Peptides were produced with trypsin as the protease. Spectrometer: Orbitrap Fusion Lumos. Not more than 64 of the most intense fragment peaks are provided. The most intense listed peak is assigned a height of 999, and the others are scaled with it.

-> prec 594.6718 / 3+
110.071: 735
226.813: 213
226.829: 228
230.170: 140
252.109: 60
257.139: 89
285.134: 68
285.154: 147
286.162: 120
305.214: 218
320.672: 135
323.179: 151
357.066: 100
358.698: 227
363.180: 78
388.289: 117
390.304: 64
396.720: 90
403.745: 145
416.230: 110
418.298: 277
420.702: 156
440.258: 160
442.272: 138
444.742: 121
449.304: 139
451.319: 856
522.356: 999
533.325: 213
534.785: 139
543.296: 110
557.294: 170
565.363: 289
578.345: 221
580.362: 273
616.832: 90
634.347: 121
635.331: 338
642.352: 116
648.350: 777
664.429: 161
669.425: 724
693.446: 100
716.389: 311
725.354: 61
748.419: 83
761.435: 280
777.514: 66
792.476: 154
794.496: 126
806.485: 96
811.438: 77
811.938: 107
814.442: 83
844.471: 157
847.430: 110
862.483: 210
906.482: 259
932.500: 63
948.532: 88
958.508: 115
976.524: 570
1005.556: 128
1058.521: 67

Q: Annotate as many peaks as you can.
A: imm H (110.071), int(NH) (252.109), int(HF-CO) (257.139), int(HF) (285.134), intact tag (305.214), a1 (390.304), y4++ (403.745), b1 (418.298), y1 (451.319), y2 (522.356), b2 (533.325), b7++ (557.294), y8-NH3++ (616.832), b3 (648.350), y3 (669.425), b4 (761.435), y4 (806.485), b5-H2O (844.471), b5 (862.483), a6 (948.532), b6-H2O (958.508), b6 (976.524)

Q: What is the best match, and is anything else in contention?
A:
1. [TMTpro]-IN[Deamidated]DLTNHFAK[TMTpro], very strong, 99%

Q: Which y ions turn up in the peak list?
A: y1, y2, y3 and y4.

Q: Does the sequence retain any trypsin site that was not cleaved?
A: Count: 0.

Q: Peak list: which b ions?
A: b1, b2, b3, b4, b5, b6 and b7.

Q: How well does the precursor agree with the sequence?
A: The deviation from the calculated m/z of 594.6729 is -1.9 ppm.